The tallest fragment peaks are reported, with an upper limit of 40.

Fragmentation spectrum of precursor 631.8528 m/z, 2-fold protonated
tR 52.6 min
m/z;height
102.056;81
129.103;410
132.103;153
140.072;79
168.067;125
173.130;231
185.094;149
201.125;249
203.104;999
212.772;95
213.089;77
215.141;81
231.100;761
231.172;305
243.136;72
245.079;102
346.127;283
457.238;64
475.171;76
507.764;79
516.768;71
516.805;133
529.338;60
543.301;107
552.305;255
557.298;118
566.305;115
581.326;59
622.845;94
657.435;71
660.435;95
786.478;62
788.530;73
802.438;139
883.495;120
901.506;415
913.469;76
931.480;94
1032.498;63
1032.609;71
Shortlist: {"TEDEKSKLTVL": "99%"}
Mods: none | Chemical formula: C54H95N13O21 | Precursor mass error: +11.5 ppm | Protein match: Optineurin (OPTN, Q96CV9) | Order not fixed by the main ion series: S6-L8
Matched peaks: imm(E) = 102.056, y(1) = 132.103, int TV-28 = 173.130, int TV = 201.125, a(2) = 203.104, b(2)-18 = 213.089, int LT = 215.141, b(2) = 231.100, y(2) = 231.172, int ED = 245.079, b(3) = 346.127, b(8)-18^2+ = 457.238, b(4) = 475.171, b(9)-18^2+ = 507.764, b(9)^2+ = 516.768, y(9)^2+ = 516.805, b(10)-18^2+ = 557.298, b(10)^2+ = 566.305, y(10)^2+ = 581.326, prec-18^2+ = 622.845, y(6) = 660.435, y(7) = 788.530, b(8)-18 = 913.469, b(8) = 931.480, y(9) = 1032.609

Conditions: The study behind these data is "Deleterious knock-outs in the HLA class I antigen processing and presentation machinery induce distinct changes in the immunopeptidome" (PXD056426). The sample was taken from Homo sapiens. Experimental condition: strain: HAP1; material: cultured cells; extract: HLA class I immunopeptides (W6/32 immunoprecipitation). No protease step here; the peptides were measured undigested. Spectra were recorded on Q Exactive HF using HCD fragmentation.